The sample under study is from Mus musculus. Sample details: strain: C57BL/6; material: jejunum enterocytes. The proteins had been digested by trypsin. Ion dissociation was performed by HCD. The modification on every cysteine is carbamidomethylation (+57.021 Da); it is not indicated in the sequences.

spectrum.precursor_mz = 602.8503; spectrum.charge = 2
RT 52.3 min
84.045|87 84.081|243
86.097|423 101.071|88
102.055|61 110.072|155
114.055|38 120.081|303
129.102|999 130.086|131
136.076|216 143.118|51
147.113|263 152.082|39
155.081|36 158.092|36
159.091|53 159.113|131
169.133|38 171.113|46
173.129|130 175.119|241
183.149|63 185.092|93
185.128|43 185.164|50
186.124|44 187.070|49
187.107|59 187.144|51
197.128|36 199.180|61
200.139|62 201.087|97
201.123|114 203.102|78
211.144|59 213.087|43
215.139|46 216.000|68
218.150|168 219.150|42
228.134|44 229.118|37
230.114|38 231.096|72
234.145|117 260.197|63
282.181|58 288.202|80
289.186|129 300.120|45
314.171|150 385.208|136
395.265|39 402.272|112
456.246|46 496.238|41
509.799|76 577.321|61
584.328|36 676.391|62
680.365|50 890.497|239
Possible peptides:
1. SVKPLALFDSK	99%
Elemental formula: C56H93N13O16
Calculated mass: 1203.6863 Da
Error: -0.2 ppm
Share of listed intensity explained: 46%
Protein match: Rab3 GTPase-activating protein non-catalytic subunit (Rab3gap2, Q8BMG7)
Location: 1153-1163
Species: Mus musculus
Precursor neutral mass: 1203.686 Da
Order not fixed by the main ion series: S1-V2, P4-L5, A6-L7, F8-D9
Ions assigned: imm(K-NH3) 84.081, imm(L/I) 86.097, imm(F) 120.081, y1-H2O 129.102, y1-NH3 130.086, y1 147.113, a2 159.113, b2 187.107, y2 234.145, internal PLA 282.181, internal PLAL 395.265, y4 496.238, y9++ 509.799, y6 680.365, y8 890.497